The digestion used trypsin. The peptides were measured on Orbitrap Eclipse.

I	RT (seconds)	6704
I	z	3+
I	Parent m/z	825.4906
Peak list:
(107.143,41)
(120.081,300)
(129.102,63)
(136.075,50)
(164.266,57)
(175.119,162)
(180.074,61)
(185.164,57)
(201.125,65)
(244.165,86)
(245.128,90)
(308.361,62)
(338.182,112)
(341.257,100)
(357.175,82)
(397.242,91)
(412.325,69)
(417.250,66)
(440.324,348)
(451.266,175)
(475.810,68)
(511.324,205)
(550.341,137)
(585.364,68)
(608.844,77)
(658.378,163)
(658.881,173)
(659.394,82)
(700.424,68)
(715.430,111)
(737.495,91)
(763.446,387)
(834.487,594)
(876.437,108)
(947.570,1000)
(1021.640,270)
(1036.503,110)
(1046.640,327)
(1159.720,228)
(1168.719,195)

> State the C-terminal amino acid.
Arginine, R.

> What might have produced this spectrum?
{"KLVVPSIVNAFM[+15.9949]LVLANVVLYR": "secure"}

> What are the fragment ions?
immonium F	120.081
immonium Y	136.075
y1	175.119
internal-SI	201.125
y2	338.182
b3	341.257
b4	440.324
y3	451.266
b9++	475.810
b10++	511.324
y4	550.341
b12++	658.378
b12++ M+1	658.881
b7	737.495
y6	763.446
y7	834.487
y8	947.570
b10	1021.640
y9	1046.640
y10	1159.720
b11	1168.719

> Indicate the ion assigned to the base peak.
The ion at m/z 947.570 is y8, corresponding to the last 8 residues (LANVVLYR), charge 1+.

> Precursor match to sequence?
A theoretical m/z of 825.4904 puts the error at +0.2 ppm.